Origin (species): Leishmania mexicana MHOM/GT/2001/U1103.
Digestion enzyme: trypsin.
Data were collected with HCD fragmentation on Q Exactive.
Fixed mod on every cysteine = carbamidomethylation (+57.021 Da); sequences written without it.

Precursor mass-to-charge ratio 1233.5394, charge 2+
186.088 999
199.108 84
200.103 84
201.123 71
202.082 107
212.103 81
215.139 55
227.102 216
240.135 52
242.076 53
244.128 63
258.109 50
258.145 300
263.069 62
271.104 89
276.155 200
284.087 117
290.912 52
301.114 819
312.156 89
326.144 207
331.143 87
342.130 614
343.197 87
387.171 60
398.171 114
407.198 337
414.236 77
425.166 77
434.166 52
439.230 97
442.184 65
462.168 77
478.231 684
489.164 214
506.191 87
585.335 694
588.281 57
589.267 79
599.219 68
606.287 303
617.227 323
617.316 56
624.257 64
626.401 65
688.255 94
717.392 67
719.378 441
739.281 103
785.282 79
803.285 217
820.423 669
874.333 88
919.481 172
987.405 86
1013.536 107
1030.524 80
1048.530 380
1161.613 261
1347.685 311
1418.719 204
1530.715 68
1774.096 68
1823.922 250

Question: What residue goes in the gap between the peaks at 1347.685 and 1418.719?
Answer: The residue mass of alanine (A) is 71.037, which matches the gap of 71.034.

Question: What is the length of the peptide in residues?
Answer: Residues: 22.

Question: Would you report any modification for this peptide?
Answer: Modified: yes (oxidation on M8).

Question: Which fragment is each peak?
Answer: 276.155 = y2 +EK, 407.198 = y3 +M, 478.231 = y4 +A, 606.287 = y5 +Q, 719.378 = y6 +L, 820.423 = y7 +T, 919.481 = y8 +V, 1048.530 = y9 +E, 1161.613 = y10 +I, 1347.685 = y12 +DA, 1418.719 = y13 +A, 186.088 = b2 +NA, 301.114 = b3 +D, 258.145 = y2-H2O, 588.281 = y5-H2O, 589.267 = y5-NH3, 1030.524 = y9-H2O, 284.087 = b3-NH3, 199.108 = internal PE-CO, 200.103 = internal QA, 201.123 = internal VT, 215.139 = internal TL, 227.102 = internal PE, 258.109 = internal ADA, 263.069 = internal DM(+15.99), 331.143 = internal QAM, 342.130 = internal PED, 343.197 = internal TLQ, 414.236 = internal TLQA, 462.168 = internal DM(+15.99)QA, 489.164 = internal PEDM(+15.99), 617.227 = internal PEDM(+15.99)Q

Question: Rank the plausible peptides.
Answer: NADMPEDM(+15.99)QADAIEVTLQAMEK
Estimated confidence: fairly confident
Runners-up: NADM(+15.99)PEDMQADAIEVTLQAMEK - doubtful
The doubt is over which residue is modified.